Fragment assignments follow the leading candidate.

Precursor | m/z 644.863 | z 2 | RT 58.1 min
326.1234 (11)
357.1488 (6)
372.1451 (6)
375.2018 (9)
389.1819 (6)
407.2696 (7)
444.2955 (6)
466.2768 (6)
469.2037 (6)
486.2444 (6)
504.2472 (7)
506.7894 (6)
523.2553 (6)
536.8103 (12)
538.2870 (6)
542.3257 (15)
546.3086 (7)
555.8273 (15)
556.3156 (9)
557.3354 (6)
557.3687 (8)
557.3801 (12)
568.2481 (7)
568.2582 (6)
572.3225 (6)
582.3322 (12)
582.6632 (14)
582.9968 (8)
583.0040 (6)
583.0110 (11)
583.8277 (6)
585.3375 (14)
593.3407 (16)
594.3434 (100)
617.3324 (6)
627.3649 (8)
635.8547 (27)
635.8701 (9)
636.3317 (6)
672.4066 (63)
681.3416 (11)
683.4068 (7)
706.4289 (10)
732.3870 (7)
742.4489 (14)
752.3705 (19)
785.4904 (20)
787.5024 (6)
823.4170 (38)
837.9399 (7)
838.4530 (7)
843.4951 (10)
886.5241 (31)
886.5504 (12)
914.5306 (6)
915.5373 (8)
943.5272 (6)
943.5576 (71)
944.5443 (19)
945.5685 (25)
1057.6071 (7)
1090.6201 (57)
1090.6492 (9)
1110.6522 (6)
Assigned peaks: 444.30 y(4), 557.38 y(5) +L, 672.41 y(6) +D, 785.49 y(7) +I, 943.56 y(9) +GT, 1090.62 y(10) +F, 594.34 y(11)++ +P, 504.25 b(5), 617.33 b(6) +I, 1057.61 b(10), 536.81 y(10)-H2O++, 585.34 y(11)-H2O++, 635.85 p-H2O++
Candidates:
- TPFGTIDLVLGR	99%
Mods: none; Monoisotopic mass: 1287.7187 Da; Bond coverage: 8 of 11; Observed mass: 1287.711 Da

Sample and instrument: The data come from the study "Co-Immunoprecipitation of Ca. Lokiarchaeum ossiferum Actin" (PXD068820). This one is from Candidatus Lokiarchaeum ossiferum. Sample conditions: material: formaldehyde-crosslinked cell lysate; treatment: IgG beads (control); extract: immunoprecipitation, on-bead digest. Enzyme used for proteolysis: trypsin. Acquired on timsTOF HT.